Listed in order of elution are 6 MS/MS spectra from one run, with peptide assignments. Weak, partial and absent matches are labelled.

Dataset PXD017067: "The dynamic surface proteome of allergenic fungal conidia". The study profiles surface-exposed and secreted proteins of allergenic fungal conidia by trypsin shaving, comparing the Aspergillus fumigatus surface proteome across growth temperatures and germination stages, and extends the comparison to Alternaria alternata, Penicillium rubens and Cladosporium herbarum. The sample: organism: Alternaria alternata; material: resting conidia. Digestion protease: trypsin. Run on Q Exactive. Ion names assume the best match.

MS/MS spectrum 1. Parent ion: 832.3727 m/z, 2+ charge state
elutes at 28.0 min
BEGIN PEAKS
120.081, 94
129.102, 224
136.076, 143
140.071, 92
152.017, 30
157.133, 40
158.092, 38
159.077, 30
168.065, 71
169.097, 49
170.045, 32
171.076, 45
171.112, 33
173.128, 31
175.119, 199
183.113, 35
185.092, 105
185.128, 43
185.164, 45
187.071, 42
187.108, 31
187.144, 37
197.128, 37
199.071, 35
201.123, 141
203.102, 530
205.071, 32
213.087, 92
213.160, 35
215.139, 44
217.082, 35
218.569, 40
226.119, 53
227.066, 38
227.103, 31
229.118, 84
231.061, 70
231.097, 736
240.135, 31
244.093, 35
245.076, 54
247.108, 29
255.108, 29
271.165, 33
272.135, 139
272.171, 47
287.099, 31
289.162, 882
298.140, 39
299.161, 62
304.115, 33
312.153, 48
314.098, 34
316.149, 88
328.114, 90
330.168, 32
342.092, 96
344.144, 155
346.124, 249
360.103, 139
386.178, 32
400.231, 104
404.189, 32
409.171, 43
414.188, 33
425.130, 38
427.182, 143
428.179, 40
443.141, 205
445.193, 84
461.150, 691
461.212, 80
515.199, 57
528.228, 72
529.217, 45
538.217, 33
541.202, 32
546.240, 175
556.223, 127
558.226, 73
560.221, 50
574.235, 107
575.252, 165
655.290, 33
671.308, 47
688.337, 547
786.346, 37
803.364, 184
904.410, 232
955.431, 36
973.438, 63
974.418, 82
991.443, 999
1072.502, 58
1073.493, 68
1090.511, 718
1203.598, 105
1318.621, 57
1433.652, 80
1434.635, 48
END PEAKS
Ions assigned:
m/z 175.119: y1
m/z 289.162: y2
m/z 404.189: y3
m/z 461.212: y4
m/z 575.252: y5
m/z 688.337: y6
m/z 803.364: y7
m/z 904.410: y8
m/z 991.443: y9
m/z 1090.511: y10
m/z 1203.598: y11
m/z 1318.621: y12
m/z 1433.652: y13
m/z 231.097: b2
m/z 346.124: b3
m/z 461.150: b4
m/z 574.235: b5
m/z 158.092: y1-NH3
m/z 272.135: y2-NH3
m/z 386.178: y3-H2O
m/z 558.226: y5-NH3
m/z 671.308: y6-NH3
m/z 973.438: y9-H2O
m/z 974.418: y9-NH3
m/z 1072.502: y10-H2O
m/z 1073.493: y10-NH3
m/z 213.087: b2-H2O
m/z 328.114: b3-H2O
m/z 443.141: b4-H2O
m/z 556.223: b5-H2O
m/z 655.290: b6-H2O
m/z 203.102: a2
m/z 546.240: a5
m/z 169.097: int(VS-H2O)
m/z 185.164: int(IV-CO)
m/z 187.108: int(VS)
m/z 199.071: int(TD-H2O)
m/z 201.123: int(DI-CO)
m/z 213.160: int(IV)
m/z 217.082: int(TD)
m/z 227.066: int(ED-H2O)
m/z 229.118: int(DI)
m/z 231.061: int(DD)
m/z 245.076: int(ED)
m/z 287.099: int(NGD)
m/z 304.115: int(STD)
m/z 312.153: int(TDL-H2O)
m/z 330.168: int(TDL)
m/z 342.092: int(EDD-H2O)
m/z 344.144: int(DDI)
m/z 360.103: int(EDD)
Sequences that fit: {"TEDDIVSTDLNGDNR": "high, 99%"}

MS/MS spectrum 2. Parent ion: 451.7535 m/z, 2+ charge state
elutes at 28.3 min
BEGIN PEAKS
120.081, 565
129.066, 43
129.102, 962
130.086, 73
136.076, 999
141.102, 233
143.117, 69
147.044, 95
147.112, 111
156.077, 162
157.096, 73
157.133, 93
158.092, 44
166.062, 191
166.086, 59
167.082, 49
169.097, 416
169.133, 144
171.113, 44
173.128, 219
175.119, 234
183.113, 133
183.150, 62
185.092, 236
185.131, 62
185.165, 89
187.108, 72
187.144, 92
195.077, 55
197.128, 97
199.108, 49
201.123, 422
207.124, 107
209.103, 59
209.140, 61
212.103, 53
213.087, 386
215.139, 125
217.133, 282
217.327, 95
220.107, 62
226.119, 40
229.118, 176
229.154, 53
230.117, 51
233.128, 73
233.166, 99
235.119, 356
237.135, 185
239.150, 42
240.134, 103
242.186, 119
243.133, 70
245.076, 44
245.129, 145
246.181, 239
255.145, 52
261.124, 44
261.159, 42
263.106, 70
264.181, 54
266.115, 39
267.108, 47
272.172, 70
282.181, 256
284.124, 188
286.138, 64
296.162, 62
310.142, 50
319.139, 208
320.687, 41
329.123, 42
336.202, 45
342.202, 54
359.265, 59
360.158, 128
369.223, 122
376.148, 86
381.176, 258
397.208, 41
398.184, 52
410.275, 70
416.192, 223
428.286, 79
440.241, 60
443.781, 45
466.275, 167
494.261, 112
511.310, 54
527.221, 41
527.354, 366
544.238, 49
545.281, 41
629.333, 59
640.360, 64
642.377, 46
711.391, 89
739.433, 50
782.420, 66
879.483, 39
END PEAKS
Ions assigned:
m/z 246.181: y2
m/z 359.265: y3
m/z 527.354: y5
m/z 264.181: y5++
m/z 642.377: y6
m/z 739.433: y7
m/z 261.124: b2
m/z 376.148: b3
m/z 544.238: b5
m/z 229.154: y2-NH3
m/z 233.128: a2
m/z 136.076: immonium Y
Sequences that fit: {"YPDPAIKV": "low, 60%", "another sequence or form": "low, 40%"}

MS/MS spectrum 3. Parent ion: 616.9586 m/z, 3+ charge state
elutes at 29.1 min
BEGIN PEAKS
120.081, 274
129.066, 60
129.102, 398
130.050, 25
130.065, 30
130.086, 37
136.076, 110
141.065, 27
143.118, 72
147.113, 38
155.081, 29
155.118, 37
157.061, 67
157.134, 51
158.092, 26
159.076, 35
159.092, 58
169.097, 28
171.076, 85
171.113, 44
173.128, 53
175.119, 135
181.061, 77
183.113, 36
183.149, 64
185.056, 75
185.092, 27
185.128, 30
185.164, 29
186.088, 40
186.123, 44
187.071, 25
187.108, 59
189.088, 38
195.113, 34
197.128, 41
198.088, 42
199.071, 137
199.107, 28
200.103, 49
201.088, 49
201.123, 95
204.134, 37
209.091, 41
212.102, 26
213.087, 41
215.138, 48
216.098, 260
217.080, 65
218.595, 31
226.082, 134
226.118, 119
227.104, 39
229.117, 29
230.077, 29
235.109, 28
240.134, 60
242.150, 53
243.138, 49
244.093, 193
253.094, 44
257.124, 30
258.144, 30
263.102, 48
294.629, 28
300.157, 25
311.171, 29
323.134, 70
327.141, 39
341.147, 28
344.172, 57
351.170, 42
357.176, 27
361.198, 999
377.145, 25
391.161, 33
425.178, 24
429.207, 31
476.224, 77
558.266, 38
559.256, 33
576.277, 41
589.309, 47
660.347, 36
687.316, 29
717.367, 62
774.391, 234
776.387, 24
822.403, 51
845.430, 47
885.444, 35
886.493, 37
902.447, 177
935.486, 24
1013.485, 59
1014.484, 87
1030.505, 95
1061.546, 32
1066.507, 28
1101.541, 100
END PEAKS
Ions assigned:
m/z 175.119: y1
m/z 361.198: y2
m/z 476.224: y3
m/z 589.309: y4
m/z 660.347: y5
m/z 717.367: y6
m/z 774.391: y7
m/z 845.430: y8
m/z 902.447: y9
m/z 1030.505: y10
m/z 1101.541: y11
m/z 244.093: b2
m/z 391.161: b3
m/z 158.092: y1-NH3
m/z 344.172: y2-NH3
m/z 1013.485: y10-NH3
m/z 226.082: b2-H2O
m/z 216.098: a2
m/z 129.066: int(GA)
m/z 157.134: int(AL-CO)
m/z 185.128: int(AL)
m/z 186.088: int(QG)
m/z 200.103: int(AQ)
m/z 201.123: int(LD-CO)
m/z 229.117: int(LD)
m/z 230.077: int(DN)
m/z 235.109: int(FD-CO)
m/z 242.150: int(GAL)
m/z 257.124: int(AQG)
m/z 263.102: int(FD)
m/z 300.157: int(ALD)
m/z 357.176: int(GALD)
m/z 377.145: int(FDN)
m/z 429.207: int(DNKA)
m/z 120.081: immonium F
m/z 159.092: immonium W
Sequences that fit: {"NEFDNKAQGAGGALDWR": "high, 99%"}

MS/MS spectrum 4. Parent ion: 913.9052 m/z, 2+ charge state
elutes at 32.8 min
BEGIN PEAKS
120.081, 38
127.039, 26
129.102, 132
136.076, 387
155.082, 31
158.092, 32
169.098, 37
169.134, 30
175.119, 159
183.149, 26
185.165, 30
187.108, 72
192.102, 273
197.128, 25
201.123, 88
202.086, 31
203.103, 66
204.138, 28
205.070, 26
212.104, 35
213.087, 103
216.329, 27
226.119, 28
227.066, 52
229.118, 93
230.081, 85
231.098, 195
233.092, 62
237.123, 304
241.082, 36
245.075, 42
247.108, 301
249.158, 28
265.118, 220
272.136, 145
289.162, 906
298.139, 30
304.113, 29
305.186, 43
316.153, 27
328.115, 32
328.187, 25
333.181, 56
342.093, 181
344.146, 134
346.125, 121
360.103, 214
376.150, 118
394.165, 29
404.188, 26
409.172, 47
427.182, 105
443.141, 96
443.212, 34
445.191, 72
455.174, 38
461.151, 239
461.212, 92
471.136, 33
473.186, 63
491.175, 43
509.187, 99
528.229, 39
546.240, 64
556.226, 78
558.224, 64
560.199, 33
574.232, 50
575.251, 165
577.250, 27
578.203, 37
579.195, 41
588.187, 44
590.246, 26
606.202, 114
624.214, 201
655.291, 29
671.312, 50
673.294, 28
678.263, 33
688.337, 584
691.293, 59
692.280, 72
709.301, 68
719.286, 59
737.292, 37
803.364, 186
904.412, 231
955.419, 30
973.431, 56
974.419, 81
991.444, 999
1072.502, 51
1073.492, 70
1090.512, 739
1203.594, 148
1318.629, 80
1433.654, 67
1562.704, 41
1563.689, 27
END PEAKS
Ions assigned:
m/z 175.119: y1
m/z 289.162: y2
m/z 404.188: y3
m/z 461.212: y4
m/z 575.251: y5
m/z 688.337: y6
m/z 803.364: y7
m/z 904.412: y8
m/z 991.444: y9
m/z 1090.512: y10
m/z 1203.594: y11
m/z 1318.629: y12
m/z 1433.654: y13
m/z 1562.704: y14
m/z 265.118: b2
m/z 394.165: b3
m/z 509.187: b4
m/z 624.214: b5
m/z 737.292: b6
m/z 158.092: y1-NH3
m/z 272.136: y2-NH3
m/z 558.224: y5-NH3
m/z 671.312: y6-NH3
m/z 973.431: y9-H2O
m/z 974.419: y9-NH3
m/z 1072.502: y10-H2O
m/z 1073.492: y10-NH3
m/z 247.108: b2-H2O
m/z 376.150: b3-H2O
m/z 491.175: b4-H2O
m/z 606.202: b5-H2O
m/z 719.286: b6-H2O
m/z 237.123: a2
m/z 709.301: a6
m/z 169.098: int(VS-H2O)
m/z 187.108: int(VS)
m/z 201.123: int(DI-CO)
m/z 203.103: int(TE-CO)
m/z 213.087: int(TE-H2O)
m/z 227.066: int(ED-H2O)
m/z 229.118: int(DI)
m/z 231.098: int(TE)
m/z 245.075: int(ED)
m/z 304.113: int(STD)
m/z 328.115: int(TED-H2O)
m/z 328.187: int(DIV)
m/z 342.093: int(EDD-H2O)
m/z 344.146: int(DDI)
m/z 346.125: int(TED)
m/z 360.103: int(EDD)
m/z 443.212: int(DDIV)
m/z 461.151: int(TEDD)
m/z 473.186: int(EDDI)
m/z 136.076: immonium Y
Sequences that fit: {"YTEDDIVSTDLNGDNR": "high, 99%"}

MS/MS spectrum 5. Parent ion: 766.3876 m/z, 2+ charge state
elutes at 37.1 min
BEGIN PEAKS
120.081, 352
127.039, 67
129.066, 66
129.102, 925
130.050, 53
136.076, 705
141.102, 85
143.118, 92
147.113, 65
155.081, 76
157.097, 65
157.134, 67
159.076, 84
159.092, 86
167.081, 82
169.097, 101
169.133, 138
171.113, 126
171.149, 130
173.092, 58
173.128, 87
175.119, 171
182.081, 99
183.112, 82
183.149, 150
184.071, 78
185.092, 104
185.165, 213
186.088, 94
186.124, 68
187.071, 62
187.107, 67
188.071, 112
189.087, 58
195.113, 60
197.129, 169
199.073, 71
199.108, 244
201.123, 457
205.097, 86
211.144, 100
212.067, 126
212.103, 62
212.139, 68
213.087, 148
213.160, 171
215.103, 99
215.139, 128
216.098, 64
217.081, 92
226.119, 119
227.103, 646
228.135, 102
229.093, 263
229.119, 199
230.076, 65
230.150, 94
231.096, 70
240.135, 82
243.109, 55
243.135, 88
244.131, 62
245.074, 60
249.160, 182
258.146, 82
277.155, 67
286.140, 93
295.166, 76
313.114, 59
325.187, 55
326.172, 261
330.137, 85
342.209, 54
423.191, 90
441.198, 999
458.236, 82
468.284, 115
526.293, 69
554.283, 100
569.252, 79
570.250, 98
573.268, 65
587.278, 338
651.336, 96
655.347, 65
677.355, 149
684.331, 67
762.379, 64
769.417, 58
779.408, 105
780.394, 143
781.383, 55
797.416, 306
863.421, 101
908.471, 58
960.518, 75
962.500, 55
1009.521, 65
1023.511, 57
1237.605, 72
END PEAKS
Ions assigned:
m/z 182.081: y1
m/z 295.166: y2
m/z 229.093: b2
m/z 458.236: b4
m/z 587.278: b5
m/z 684.331: b6
m/z 797.416: b7
m/z 1023.511: b9
m/z 1237.605: b11
m/z 277.155: y2-H2O
m/z 212.067: b2-NH3
m/z 313.114: b3-NH3
m/z 570.250: b5-NH3
m/z 779.408: b7-H2O
m/z 780.394: b7-NH3
m/z 769.417: a7
m/z 136.076: immonium Y
Sequences that fit: {"NNTKEPLPEVDIY": "high, 99%"}

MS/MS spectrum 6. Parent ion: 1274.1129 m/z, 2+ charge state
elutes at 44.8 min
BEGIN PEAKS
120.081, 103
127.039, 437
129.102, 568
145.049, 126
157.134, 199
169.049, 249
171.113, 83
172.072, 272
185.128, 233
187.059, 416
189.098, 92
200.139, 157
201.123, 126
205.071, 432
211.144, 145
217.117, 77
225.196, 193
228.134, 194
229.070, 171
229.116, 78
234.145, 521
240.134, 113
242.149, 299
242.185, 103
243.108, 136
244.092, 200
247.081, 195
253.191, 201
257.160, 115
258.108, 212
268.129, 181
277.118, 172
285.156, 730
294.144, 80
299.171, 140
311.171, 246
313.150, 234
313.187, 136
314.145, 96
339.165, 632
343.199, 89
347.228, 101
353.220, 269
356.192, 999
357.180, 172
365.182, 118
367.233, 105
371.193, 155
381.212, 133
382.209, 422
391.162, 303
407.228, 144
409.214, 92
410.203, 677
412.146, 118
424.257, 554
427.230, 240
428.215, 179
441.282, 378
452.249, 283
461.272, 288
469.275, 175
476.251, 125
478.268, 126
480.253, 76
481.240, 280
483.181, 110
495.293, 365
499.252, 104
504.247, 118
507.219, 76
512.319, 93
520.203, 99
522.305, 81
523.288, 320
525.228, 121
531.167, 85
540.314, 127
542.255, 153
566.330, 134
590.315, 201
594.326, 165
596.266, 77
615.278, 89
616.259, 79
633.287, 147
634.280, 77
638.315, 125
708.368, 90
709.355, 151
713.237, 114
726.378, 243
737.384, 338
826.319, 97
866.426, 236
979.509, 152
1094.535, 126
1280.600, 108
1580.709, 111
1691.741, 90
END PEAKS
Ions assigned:
m/z 234.145: y2
m/z 347.228: y3
m/z 461.272: y4
m/z 590.315: y5
m/z 737.384: y6
m/z 866.426: y7
m/z 979.509: y8
m/z 1094.535: y9
m/z 1280.600: y11
m/z 1580.709: y14
m/z 185.128: b2
m/z 299.171: b3
m/z 356.192: b4
m/z 469.275: b5
m/z 540.314: b6
m/z 726.378: b8
m/z 217.117: y2-NH3
m/z 1691.741: y15-NH3
m/z 339.165: b4-NH3
m/z 452.249: b5-NH3
m/z 522.305: b6-H2O
m/z 523.288: b6-NH3
m/z 594.326: b7-NH3
m/z 708.368: b8-H2O
m/z 709.355: b8-NH3
m/z 157.134: a2
m/z 441.282: a5
m/z 512.319: a6
m/z 242.149: int(GLA)
m/z 258.108: int(AAD)
m/z 285.156: int(LNG)
m/z 313.187: int(IQA)
m/z 314.145: int(QAN)
m/z 371.193: int(LAAD)
m/z 391.162: int(FEN)
m/z 427.230: int(IQAN)
m/z 428.215: int(ADIQ)
m/z 504.247: int(FENI)
m/z 520.203: int(EFEN)
m/z 120.081: immonium F
Sequences that fit: {"ALNGLAADIQANDADDIEFENIKS": "high, 99%"}